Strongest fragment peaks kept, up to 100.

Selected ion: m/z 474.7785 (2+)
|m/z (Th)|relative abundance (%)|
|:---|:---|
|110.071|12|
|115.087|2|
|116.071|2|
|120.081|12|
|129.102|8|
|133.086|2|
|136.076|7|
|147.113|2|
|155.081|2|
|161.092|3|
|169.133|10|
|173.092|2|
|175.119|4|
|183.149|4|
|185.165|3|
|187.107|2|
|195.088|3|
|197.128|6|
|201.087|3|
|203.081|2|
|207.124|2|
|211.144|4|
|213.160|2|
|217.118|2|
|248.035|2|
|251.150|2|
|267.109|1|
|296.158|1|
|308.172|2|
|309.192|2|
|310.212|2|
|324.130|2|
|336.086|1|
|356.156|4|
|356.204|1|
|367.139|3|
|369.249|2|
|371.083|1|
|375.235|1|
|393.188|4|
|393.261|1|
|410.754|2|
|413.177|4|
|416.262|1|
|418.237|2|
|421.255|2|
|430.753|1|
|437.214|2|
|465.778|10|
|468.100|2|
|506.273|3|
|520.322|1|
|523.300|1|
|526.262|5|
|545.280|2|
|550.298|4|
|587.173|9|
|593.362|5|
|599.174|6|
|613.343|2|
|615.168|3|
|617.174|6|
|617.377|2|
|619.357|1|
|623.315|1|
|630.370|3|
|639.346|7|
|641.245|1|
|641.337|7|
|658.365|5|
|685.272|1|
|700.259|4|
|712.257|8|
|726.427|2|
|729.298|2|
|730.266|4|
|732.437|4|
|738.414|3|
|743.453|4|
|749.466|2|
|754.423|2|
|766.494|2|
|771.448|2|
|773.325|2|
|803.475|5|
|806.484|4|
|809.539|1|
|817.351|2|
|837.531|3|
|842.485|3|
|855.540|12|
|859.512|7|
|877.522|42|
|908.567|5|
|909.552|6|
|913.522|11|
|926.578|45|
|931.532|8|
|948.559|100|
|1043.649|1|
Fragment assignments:
356.156: y3+ +HEA
413.177: y4+ +G
526.262: y5+ +L
639.346: y6+ +I
738.414: y7+ +V
418.237: y8++ +P
211.144: b2+ +LP
310.212: b3+ +V
201.087: y2-H2O+
183.149: a2+
465.778: prec-H2O++
110.071: imm(H)
Rank 1: LPVILGHEA (strong, 90%)
Molecular formula: C44H73N11O12
Calculated monoisotopic mass: 947.5440 Da
Precursor error: -1.7 ppm
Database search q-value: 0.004
Observed mass: 947.542 Da
Residues whose order the peaks leave open: H7-A9

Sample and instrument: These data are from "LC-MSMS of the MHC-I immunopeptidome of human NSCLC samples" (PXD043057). Source species: Homo sapiens. A protease was not used on the sample before the peptides were measured. Which instrument? orbitrap.